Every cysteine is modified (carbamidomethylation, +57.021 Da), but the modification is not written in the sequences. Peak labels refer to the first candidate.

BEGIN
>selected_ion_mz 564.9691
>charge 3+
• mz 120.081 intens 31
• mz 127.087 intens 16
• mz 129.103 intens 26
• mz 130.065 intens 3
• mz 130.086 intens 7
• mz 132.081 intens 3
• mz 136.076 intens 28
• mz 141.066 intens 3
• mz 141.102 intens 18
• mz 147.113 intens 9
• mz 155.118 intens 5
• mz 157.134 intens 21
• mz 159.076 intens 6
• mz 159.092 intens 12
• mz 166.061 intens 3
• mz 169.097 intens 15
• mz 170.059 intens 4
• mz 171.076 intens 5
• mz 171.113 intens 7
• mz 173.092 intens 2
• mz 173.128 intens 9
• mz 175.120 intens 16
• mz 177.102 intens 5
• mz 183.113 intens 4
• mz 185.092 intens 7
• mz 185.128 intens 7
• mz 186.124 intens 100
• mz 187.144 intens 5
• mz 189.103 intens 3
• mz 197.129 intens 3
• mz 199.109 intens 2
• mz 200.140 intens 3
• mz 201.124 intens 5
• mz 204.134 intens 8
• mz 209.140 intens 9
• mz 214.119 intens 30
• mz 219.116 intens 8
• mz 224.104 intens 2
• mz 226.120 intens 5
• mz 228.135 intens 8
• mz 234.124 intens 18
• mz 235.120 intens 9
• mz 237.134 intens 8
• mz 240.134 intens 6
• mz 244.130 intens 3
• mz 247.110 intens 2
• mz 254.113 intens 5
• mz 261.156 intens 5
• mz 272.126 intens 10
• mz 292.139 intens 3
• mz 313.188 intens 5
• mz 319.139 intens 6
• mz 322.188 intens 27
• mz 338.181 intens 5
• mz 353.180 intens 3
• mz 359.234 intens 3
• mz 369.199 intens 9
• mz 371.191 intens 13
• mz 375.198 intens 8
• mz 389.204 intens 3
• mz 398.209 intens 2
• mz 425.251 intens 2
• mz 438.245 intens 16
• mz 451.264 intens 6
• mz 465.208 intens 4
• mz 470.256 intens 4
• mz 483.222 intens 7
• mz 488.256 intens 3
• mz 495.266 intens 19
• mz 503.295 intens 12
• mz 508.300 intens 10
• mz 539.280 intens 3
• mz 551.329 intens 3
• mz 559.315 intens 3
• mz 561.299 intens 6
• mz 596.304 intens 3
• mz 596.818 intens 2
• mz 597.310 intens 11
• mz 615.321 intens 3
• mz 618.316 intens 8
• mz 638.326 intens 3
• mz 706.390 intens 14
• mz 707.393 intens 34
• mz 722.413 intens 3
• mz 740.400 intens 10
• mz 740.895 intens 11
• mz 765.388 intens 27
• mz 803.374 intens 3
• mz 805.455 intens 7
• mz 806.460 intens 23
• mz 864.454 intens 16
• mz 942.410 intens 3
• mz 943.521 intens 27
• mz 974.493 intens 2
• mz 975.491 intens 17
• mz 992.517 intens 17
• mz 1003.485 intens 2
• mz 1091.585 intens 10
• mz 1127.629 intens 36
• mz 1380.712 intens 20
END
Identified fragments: immonium F (120.081) | y1-H2O (129.103) | y1-NH3 (130.086) | y1 (147.113) | a2 (186.124) | b2 (214.119) | y2-NH3 (244.130) | y2 (261.156) | b3 (313.188) | y3 (375.198) | internal VSTT (389.204) | y8-NH3 2+ (488.256) | y4 (503.295) | y10 2+ (596.818) | y5 (618.316) | y13 2+ (740.400) | y13 2+ iso1 (740.895) | y6 (765.388) | y7 (864.454) | y8-H2O (974.493) | y8-NH3 (975.491) | y8 (992.517) | y9 (1091.585) | y12 (1380.712)
Plausible peptides:
  NVVSTTVQVFDKNNK (0.99)
Modified residues: none
Formula: C73H121N21O25
Calculated mass: 1691.8842 Da
Share of listed intensity explained: 37%
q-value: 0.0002
Residues whose order the peaks leave open: N1-V2, S4-T5

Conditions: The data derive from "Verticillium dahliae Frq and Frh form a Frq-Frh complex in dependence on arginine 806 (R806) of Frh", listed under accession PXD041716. The material is from Verticillium dahliae JR2. Mycelia grown 2 days in simulated xylem medium in light; GFP-trap pull-down; chloroform-methanol extraction; trypsin digestion with RapiGest; StageTip cleanup; LC-MS/MS on Q Exactive HF (HCD); MaxQuant/Perseus label-free analysis. The sample: strain: JR2; material: mycelium; medium: simulated xylem medium; time: 2 days; extract: GFP pull-down eluate. Digestion protease: trypsin. These spectra were measured on Q Exactive HF. The software merged each recognised isotope cluster into one peak at charge 1.